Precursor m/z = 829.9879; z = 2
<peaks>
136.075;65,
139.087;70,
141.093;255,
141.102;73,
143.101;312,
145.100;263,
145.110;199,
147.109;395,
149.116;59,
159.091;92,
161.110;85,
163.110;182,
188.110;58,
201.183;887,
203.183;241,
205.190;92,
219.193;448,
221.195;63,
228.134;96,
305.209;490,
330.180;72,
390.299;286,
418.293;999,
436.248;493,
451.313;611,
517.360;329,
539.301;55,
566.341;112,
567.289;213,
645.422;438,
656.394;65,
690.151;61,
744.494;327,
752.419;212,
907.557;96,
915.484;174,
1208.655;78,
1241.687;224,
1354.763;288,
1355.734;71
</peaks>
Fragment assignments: 451.313: y1, 566.341: y2, 752.419: y3, 915.484: y4, 1241.687: y7, 418.293: b1, 517.360: b2, 645.422: b3, 744.494: b4, 907.557: b5, 1208.655: b7, 390.299: a1, 228.134: int. VQ, 136.075: immonium Y, 159.091: immonium W, 305.209: intact tag
Assignment: (itraq8)-IVQVYWDK(itraq8) (confidence 99%)
Molecular formula: C65[13C]14H123N17[15N]2O19
Calculated mass: 1657.9653 Da
Share of listed intensity explained: 48%
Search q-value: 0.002
From protein: PCI domain-containing protein (PCOR1329_LOCUS824, A0ABN9P8U8)
Neutral mass: 1657.961 Da
Residues the ladder does not order: none

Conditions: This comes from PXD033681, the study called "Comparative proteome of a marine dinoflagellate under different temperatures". Derived from Prorocentrum donghaiense. Recorded for this sample: material: cells; medium: K medium in filtered seawater (30 psu); itraq mix: 19, 22, 25 and 28 °C, two biological replicates each. The digesting enzyme was trypsin. Instrument used: Q Exactive. Fragmentation used: HCD.